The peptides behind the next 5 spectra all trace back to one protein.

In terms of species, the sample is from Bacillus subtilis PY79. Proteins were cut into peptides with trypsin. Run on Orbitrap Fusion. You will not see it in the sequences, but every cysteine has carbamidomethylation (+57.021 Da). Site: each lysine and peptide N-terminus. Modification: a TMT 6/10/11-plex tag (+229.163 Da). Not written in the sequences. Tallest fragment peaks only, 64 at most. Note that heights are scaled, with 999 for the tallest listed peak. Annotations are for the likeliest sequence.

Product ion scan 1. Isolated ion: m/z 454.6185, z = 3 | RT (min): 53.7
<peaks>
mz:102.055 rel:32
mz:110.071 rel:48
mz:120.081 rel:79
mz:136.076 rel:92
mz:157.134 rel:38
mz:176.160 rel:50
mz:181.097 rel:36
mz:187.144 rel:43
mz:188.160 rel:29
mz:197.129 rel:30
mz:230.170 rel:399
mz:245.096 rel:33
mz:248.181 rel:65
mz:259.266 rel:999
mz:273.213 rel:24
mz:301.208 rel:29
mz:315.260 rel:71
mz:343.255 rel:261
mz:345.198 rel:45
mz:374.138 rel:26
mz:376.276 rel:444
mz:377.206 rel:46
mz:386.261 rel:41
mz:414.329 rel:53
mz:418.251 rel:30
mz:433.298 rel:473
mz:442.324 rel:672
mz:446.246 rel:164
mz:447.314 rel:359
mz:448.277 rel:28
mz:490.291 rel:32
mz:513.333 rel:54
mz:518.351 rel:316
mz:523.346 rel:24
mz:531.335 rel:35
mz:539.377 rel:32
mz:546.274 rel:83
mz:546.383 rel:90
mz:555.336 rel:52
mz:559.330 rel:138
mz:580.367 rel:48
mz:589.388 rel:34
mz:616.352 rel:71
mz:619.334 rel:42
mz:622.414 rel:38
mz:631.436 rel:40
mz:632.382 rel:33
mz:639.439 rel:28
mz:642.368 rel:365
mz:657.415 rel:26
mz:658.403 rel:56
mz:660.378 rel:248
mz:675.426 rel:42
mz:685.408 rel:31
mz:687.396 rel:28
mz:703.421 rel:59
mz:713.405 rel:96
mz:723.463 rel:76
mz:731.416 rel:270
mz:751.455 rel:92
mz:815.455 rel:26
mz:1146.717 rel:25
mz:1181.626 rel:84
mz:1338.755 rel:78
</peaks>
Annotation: 376.276 -> y(1), 447.314 -> y(2), 518.351 -> y(3), 631.436 -> y(4), 345.198 -> b(1), 446.246 -> b(2), 559.330 -> b(3), 660.378 -> b(4), 731.416 -> b(5), 642.368 -> b(4)-H2O, 713.405 -> b(5)-H2O, 418.251 -> a(2), 531.335 -> a(3), 632.382 -> a(4), 703.421 -> a(5), 230.170 -> cleaved tag
Best match: DTLTAIAAK (99%)

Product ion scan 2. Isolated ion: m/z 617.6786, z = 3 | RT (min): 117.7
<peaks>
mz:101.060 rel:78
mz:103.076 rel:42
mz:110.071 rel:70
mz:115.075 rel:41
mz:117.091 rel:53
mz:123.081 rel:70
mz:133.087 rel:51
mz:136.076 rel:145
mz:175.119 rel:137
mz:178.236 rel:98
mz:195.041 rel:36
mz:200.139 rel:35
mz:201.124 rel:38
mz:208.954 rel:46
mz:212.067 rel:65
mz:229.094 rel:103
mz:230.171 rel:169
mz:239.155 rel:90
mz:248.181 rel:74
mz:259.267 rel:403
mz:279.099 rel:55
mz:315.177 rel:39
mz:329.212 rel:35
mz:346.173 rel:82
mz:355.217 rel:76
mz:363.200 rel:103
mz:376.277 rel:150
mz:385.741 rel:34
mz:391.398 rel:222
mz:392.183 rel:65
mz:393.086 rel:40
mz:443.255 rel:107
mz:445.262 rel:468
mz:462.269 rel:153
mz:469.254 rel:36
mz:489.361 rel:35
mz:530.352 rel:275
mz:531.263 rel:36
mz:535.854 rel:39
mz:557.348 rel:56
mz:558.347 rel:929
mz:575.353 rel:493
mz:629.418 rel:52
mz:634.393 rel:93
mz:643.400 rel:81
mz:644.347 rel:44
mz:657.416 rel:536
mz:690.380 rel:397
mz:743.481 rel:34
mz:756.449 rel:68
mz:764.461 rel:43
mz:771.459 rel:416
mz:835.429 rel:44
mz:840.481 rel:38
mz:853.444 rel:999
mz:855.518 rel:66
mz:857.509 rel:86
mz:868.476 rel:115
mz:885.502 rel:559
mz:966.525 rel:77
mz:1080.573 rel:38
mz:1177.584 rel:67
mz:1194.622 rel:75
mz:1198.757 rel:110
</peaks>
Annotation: 175.119 -> y(1), 363.200 -> y(3), 462.269 -> y(4), 575.353 -> y(5), 690.380 -> y(6), 853.444 -> y(7), 966.525 -> y(8), 1080.573 -> y(9), 1194.622 -> y(10), 445.262 -> b(2), 558.347 -> b(3), 657.416 -> b(4), 771.459 -> b(5), 885.502 -> b(6), 346.173 -> y(3)-NH3, 557.348 -> y(5)-H2O, 835.429 -> y(7)-H2O, 1177.584 -> y(10)-NH3, 868.476 -> b(6)-NH3, 530.352 -> a(3), 629.418 -> a(4), 857.509 -> a(6), 229.094 -> NN internal, 279.099 -> YD internal, 392.183 -> IYD internal, 136.076 -> imm. Y, 230.171 -> cleaved tag
Best match: TNLVNNIYDLVSTR (99%)

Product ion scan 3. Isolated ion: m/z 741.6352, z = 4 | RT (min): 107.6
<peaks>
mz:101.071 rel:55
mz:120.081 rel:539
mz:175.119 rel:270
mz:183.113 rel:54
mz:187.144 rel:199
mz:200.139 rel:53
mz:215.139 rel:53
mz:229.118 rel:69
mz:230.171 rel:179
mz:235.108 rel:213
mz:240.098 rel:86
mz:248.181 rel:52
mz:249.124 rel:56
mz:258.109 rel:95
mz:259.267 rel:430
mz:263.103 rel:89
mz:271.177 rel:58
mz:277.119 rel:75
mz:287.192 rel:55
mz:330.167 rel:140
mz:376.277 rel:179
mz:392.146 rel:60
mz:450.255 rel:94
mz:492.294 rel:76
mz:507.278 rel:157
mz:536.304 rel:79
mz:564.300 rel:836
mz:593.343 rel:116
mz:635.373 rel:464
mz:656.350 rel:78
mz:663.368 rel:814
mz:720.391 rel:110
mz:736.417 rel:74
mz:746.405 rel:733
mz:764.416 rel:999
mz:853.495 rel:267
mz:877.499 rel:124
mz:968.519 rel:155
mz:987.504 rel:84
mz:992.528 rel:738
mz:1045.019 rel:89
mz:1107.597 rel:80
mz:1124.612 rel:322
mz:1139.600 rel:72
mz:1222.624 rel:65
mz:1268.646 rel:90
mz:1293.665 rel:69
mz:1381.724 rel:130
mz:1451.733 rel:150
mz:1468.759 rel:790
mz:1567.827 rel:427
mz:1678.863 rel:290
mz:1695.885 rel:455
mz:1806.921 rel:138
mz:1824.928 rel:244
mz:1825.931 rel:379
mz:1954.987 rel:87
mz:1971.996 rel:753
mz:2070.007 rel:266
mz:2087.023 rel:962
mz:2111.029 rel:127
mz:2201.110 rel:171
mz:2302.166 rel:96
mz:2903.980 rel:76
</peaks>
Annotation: 175.119 -> y(1), 492.294 -> y(4), 593.343 -> y(5), 853.495 -> y(7), 968.519 -> y(8), 1381.724 -> y(12), 1468.759 -> y(13), 1567.827 -> y(14), 1695.885 -> y(15), 1824.928 -> y(16), 1971.996 -> y(17), 2087.023 -> y(18), 287.192 -> b(1), 450.255 -> b(2), 507.278 -> b(3), 564.300 -> b(4), 663.368 -> b(5), 764.416 -> b(6), 877.499 -> b(7), 992.528 -> b(8), 1139.600 -> b(9), 1268.646 -> b(10), 2111.029 -> b(18), 271.177 -> y(2)-NH3, 1107.597 -> y(9)-NH3, 1222.624 -> y(10)-NH3, 1293.665 -> y(11)-NH3, 1451.733 -> y(13)-NH3, 1678.863 -> y(15)-NH3, 1806.921 -> y(16)-H2O, 1954.987 -> y(17)-NH3, 2070.007 -> y(18)-NH3, 746.405 -> b(6)-H2O, 536.304 -> a(4), 635.373 -> a(5), 736.417 -> a(6), 187.144 -> TI-CO internal, 215.139 -> TI internal, 229.118 -> ID internal, 235.108 -> DF-CO internal, 240.098 -> EQ-H2O internal, 249.124 -> FT internal, 258.109 -> EQ internal, 263.103 -> DF internal, 277.119 -> FE internal, 330.167 -> TID internal, 392.146 -> DFE internal, 101.071 -> imm. Q, 120.081 -> imm. F, 230.171 -> cleaved tag, 1825.931 -> y(16) iso1
Best match: GYGGVTIDFEQVSAADRDLFTGFLR (99%)

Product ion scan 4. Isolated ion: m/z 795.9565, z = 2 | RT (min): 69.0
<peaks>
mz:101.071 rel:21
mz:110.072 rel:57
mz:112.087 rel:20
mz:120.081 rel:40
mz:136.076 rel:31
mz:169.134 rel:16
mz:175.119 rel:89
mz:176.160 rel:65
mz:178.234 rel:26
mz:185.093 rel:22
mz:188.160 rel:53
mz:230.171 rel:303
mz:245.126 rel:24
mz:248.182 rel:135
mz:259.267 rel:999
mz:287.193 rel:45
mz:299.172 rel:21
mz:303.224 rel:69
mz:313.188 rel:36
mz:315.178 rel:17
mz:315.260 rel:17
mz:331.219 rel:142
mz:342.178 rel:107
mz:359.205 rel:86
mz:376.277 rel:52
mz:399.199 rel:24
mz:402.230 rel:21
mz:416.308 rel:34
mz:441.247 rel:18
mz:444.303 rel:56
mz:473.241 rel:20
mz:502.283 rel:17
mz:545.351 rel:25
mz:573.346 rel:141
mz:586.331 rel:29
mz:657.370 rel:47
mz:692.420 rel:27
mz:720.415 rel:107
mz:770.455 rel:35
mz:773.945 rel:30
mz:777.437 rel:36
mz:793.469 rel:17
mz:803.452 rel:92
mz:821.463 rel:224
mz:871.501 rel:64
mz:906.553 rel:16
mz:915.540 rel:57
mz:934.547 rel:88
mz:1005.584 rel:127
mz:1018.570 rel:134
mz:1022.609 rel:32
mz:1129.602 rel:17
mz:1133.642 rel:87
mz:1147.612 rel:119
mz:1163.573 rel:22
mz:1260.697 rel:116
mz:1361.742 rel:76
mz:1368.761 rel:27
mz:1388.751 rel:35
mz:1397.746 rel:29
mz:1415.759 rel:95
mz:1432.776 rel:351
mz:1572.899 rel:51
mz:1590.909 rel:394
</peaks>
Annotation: 175.119 -> y(1), 359.205 -> y(3), 586.331 -> y(5), 657.370 -> y(6), 770.455 -> y(7), 871.501 -> y(8), 1018.570 -> y(9), 1147.612 -> y(10), 1260.697 -> y(11), 331.219 -> b(1), 444.303 -> b(2), 573.346 -> b(3), 720.415 -> b(4), 821.463 -> b(5), 934.547 -> b(6), 1005.584 -> b(7), 1133.642 -> b(8), 245.126 -> y(2)-NH3, 342.178 -> y(3)-NH3, 441.247 -> y(4)-NH3, 1129.602 -> y(10)-H2O, 803.452 -> b(5)-H2O, 303.224 -> a(1), 416.308 -> a(2), 545.351 -> a(3), 692.420 -> a(4), 793.469 -> a(5), 906.553 -> a(6), 1590.909 -> p, 299.172 -> AQV internal, 313.188 -> IAQ internal, 101.071 -> imm. Q, 112.087 -> imm. R-NH3, 120.081 -> imm. F, 230.171 -> cleaved tag
Best match: TIEFTIAQVPSR (99%)

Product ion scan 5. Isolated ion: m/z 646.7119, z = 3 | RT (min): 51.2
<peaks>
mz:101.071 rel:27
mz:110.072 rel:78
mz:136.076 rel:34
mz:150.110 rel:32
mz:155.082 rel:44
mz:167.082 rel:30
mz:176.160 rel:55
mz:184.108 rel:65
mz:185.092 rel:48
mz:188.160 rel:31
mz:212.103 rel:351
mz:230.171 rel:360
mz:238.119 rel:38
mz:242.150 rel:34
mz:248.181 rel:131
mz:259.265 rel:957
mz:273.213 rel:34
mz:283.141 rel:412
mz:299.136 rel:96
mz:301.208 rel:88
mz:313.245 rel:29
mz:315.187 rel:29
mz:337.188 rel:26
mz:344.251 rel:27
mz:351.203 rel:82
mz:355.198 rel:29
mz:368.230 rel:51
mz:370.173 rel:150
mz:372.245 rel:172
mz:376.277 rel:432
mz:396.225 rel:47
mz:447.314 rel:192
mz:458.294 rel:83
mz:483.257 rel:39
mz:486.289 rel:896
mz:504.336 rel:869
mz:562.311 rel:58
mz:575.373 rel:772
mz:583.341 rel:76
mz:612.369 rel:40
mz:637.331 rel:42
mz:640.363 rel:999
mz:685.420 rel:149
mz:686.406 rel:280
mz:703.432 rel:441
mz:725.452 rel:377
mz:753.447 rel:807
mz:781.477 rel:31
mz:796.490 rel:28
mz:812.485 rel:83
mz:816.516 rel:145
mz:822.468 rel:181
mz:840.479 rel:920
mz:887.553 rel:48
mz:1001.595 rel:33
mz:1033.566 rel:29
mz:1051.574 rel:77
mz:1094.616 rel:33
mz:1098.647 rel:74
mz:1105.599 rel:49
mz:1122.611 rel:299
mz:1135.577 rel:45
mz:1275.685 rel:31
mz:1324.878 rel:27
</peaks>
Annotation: 376.277 -> y(1), 447.314 -> y(2), 504.336 -> y(3), 575.373 -> y(4), 703.432 -> y(5), 816.516 -> y(6), 887.553 -> y(7), 1001.595 -> y(8), 1098.647 -> y(9), 301.208 -> b(1), 372.245 -> b(2), 486.289 -> b(3), 583.341 -> b(4), 640.363 -> b(5), 753.447 -> b(6), 840.479 -> b(7), 1051.574 -> b(9), 1122.611 -> b(10), 686.406 -> y(5)-NH3, 822.468 -> b(7)-H2O, 1033.566 -> b(9)-H2O, 273.213 -> a(1), 344.251 -> a(2), 458.294 -> a(3), 612.369 -> a(5), 725.452 -> a(6), 812.485 -> a(7), 1094.616 -> a(10), 155.082 -> PG internal, 167.082 -> SP-H2O internal, 184.108 -> NP-CO internal, 185.092 -> SP internal, 212.103 -> NP internal, 242.150 -> LQ internal, 283.141 -> ANP internal, 299.136 -> SPN internal, 355.198 -> PGIS internal, 370.173 -> SPNA internal, 396.225 -> PNAL internal, 101.071 -> imm. Q, 230.171 -> cleaved tag
Best match: AANPGISPNALQAGAK (99%)

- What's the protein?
  Putative sporulation-specific glycosylase YdhD (ydhD, O05495).

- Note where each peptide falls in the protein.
  DTLTAIAAK (56-64), AANPGISPNALQAGAK (74-89), TNLVNNIYDLVSTR (189-202), GYGGVTIDFEQVSAADRDLFTGFLR (203-227), TIEFTIAQVPSR (296-307).

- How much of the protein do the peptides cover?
  76 out of 420 residues (18%).